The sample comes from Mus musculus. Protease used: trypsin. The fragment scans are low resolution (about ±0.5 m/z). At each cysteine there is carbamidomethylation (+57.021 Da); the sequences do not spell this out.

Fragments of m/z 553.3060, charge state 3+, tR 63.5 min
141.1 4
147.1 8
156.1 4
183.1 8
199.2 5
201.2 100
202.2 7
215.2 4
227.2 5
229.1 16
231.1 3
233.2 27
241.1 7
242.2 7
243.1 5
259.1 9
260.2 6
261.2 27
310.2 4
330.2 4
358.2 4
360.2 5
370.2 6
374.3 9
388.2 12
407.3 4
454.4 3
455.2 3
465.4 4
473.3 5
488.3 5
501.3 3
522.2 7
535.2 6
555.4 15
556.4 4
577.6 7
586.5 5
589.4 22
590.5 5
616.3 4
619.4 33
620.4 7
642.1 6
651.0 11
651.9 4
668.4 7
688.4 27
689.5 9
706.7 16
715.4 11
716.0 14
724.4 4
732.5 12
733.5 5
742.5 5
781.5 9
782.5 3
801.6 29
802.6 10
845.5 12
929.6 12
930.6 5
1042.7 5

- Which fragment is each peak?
  147.1: y1 +K | 374.3: y3 +NL | 488.3: y4 +N | 589.4: y5 +T | 688.4: y6 +V | 801.6: y7 +I | 929.6: y8 +K | 465.4: y8^2 | 1042.7: y9 +L | 586.5: y10^2 +E | 651.0: y11^2 +E | 715.4: y12^2 +E | 229.1: b2 +DL | 358.2: b3 +E | 616.3: b5 +EE | 201.2: a2 | 330.2: a3 | 590.5: y5 13C | 689.5: y6 13C | 802.6: y7 13C | 930.6: y8 13C

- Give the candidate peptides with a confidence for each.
  DLEEELKIVTNNLK, probability 99%

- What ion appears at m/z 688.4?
  m/z 688.4 = y6; the last 6 residues (VTNNLK), charge 1+.

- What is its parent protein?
  Tropomyosin beta chain (Tpm2, P58774), residues 192 to 205.